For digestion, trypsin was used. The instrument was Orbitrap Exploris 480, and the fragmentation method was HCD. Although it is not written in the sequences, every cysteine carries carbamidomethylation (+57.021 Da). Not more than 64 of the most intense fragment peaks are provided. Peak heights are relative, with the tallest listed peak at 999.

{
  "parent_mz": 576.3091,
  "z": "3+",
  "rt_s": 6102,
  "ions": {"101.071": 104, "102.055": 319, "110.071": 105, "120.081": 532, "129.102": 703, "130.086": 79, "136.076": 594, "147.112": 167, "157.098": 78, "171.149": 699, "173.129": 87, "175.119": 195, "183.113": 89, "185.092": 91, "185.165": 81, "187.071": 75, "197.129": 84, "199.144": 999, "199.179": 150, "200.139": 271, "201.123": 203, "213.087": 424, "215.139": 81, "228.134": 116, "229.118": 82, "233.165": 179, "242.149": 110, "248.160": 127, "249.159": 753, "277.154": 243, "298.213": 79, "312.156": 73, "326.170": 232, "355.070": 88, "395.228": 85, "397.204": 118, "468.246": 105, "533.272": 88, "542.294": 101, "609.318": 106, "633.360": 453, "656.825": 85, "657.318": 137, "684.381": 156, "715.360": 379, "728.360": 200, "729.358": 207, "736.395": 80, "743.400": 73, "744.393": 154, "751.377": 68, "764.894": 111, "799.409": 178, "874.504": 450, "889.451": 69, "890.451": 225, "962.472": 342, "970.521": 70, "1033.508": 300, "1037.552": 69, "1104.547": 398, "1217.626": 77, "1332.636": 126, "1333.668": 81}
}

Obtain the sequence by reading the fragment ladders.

At charge 3+, a precursor m/z of 576.3091 gives a neutral mass of 1725.905 Da.

Starting from water plus a proton (19.018), the y series reads from the C-terminus:
y1 175.119: +156.101 = R
y? 684.381: +509.262 = residues left unassigned
y? 799.409: +115.028 = D
y? 962.472: +163.063 = Y
y? 1033.508: +71.036 = A
y? 1104.547: +71.039 = A
y? 1217.626: +113.079 = L/I
From the last y ion to the whole peptide (MH+): 509.29 = residues left unassigned

We read the b series from the N-terminus, starting from a proton (1.007):
b2 199.144: +198.137 = a mass that would fit V + V
b3 298.213: +99.069 = V

Between the cleavages of b 298.213 and y 1217.626, by the precursor mass: 212.08 = a gap that fits D + P (order open)

Putting the steps together: <gap 198.137>V<gap 212.08>LAAYD<gap 509.262>R. This is not a full sequence. Read L as L or I.

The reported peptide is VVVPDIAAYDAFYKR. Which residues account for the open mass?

198.137 = VV (calculated 198.137)
212.08 = PD (calculated 212.080)
509.262 = AFYK (calculated 509.264)
Calculated mass 1725.909 Da; observed 1725.905 Da.

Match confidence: 0.99
Peak assignments:
imm F 120.081
imm Y 136.076
a2 171.149
y1 175.119
b2 199.144
b3 298.213
internal-VPD 312.156
internal-PDI 326.170
internal-PDIAA 468.246
y10++ 609.318
y5 684.381
y12++ 715.360
y13++ 764.894
y6 799.409
y7 962.472
y8 1033.508
y9 1104.547
y10 1217.626